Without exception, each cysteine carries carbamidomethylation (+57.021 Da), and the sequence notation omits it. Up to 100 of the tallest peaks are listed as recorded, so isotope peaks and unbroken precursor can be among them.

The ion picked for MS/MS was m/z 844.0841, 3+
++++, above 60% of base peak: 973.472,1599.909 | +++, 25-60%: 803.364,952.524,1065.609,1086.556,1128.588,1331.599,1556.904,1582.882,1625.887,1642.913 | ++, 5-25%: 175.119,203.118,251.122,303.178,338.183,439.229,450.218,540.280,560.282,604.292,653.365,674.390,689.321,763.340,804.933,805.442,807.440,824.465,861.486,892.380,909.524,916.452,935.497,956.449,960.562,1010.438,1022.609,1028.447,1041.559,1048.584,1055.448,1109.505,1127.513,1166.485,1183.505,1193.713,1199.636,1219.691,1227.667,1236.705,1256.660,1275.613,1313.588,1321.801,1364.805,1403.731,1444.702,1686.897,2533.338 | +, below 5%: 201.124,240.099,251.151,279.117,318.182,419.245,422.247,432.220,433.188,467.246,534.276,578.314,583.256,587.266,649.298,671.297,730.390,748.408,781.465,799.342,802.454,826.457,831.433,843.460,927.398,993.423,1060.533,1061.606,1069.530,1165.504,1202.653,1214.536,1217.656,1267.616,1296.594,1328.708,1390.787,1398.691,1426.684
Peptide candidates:
1. IHSGEM[Oxidation]QQTVFGILGINEQEQR (prob. 99%)
PTMs: oxidation on M6 | Formula: C107H172N32O37S | Precursor mass error: +0.9 ppm | Precursor neutral mass: 2529.230 Da
Peak assignments:
| m/z | ion |
|---|---|
| 175.12 | y1 |
| 251.15 | b2 |
| 303.18 | y2 |
| 318.18 | int(FGI) |
| 338.18 | b3 |
| 432.22 | y3 |
| 450.22 | y7-NH3++ |
| 560.28 | y4 |
| 689.32 | y5 |
| 799.34 | b7 |
| 803.36 | y6 |
| 916.45 | y7 |
| 927.40 | b8 |
| 956.45 | y8-NH3 |
| 973.47 | y8 |
| 1010.44 | b9-H2O |
| 1028.45 | b9 |
| 1069.53 | y9-NH3 |
| 1086.56 | y9 |
| 1109.51 | b10-H2O |
| 1127.51 | b10 |
| 1199.64 | y10 |
| 1256.66 | y11 |
| 1267.62 | b12-CH4SO |
| 1313.59 | b12-H2O |
| 1331.60 | b12 |
| 1403.73 | y12 |
| 1426.68 | b13-H2O |
| 1444.70 | b13 |

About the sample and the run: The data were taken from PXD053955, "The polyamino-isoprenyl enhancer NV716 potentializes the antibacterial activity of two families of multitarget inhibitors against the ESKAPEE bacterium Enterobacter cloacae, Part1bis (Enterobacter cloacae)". The sample was prepared from Enterobacter cloacae. Recorded for this sample: strain: ATCC 23355; material: cell lysate; extract: streptavidin enrichment of click-labelled proteins. Protease used: trypsin. What were the spectra measured on? Q Exactive Plus. Multiply charged fragments may be listed at their singly charged m/z, since the data were charge-deconvoluted.